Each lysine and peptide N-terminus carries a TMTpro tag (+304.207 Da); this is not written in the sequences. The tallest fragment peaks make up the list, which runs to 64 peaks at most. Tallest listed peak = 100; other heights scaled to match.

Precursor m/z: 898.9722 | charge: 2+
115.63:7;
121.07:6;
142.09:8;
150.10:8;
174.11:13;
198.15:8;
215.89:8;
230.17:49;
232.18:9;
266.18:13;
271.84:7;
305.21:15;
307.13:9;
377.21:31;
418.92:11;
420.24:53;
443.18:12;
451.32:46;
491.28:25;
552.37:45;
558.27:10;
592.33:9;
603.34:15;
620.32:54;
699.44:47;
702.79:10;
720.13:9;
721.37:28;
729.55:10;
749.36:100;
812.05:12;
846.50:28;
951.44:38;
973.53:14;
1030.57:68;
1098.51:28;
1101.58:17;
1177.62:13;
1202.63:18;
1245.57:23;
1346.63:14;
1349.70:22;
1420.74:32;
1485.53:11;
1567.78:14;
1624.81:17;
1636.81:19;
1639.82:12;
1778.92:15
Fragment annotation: {"451.32": "y1 +K", "552.37": "y2 +T", "699.44": "y3 +F", "846.50": "y4 +F", "1177.62": "y6 +EW[+15.9949]", "420.24": "b1 +D", "491.28": "b2 +A", "620.32": "b3 +E", "749.36": "b4 +E", "951.44": "b5 +W[+15.9949]", "1098.51": "b6 +F", "1245.57": "b7 +F", "1346.63": "b8 +T", "1030.57": "y5-H2O", "592.33": "a3", "721.37": "a4", "305.21": "whole tag"}
Best match: DAEEW[+15.9949]FFTK [good, 90%]
Theoretical neutral mass: 1795.9278 Da | Precursor mass error: +1.1 ppm | Cleavages seen: 8 of 8 | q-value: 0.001

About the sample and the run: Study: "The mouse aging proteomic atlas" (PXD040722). Species: Mus musculus. Sample conditions: strain: C57BL/6J; genotype: wild type; mixed in run: ages 6, 15, 24 and 30 months. Digestion was done with trypsin. The measurements were made on Orbitrap Fusion Lumos.